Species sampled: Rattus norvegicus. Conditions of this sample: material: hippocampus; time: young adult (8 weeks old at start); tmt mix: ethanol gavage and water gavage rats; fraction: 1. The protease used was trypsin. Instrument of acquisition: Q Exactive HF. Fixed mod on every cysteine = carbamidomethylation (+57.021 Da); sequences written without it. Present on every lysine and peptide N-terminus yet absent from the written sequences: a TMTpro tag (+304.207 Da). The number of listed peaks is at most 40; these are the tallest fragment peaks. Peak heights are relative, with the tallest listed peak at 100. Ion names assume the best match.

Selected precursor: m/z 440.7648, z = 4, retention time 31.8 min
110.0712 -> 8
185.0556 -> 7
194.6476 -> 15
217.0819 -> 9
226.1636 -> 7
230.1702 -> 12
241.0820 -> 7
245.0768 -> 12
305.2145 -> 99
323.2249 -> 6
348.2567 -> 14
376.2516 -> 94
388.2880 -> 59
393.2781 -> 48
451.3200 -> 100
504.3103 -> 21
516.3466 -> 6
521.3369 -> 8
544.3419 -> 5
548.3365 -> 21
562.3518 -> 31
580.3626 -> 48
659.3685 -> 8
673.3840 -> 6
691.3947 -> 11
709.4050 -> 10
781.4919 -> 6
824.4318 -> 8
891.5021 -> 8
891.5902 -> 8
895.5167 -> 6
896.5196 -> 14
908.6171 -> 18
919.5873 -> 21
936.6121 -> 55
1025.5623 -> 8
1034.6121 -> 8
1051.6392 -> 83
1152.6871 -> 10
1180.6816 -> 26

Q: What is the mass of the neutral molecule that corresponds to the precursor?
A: M = (m/z − 1.00728) × 4 = 1759.030 Da.

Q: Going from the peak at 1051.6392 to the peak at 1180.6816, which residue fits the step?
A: Between the peaks lies a gap of 129.0424, matching glutamate (E), for which the residue mass is 129.0426.

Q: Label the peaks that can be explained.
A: 217.0819 [internal-DE-CO], 226.1636 [y1++], 245.0768 [internal-DE], 305.2145 [cleaved tag], 348.2567 [a1], 376.2516 [b1], 451.3200 [y1], 504.3103 [b2], 548.3365 [internal-KD], 562.3518 [y2-H2O], 580.3626 [y2], 691.3947 [y3-H2O], 709.4050 [y3], 824.4318 [y4], 908.6171 [a3], 919.5873 [b3-NH3], 936.6121 [b3], 1034.6121 [b4-NH3], 1051.6392 [b4], 1152.6871 [a5], 1180.6816 [b5]

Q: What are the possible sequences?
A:
1. AQKDEEK (0.99)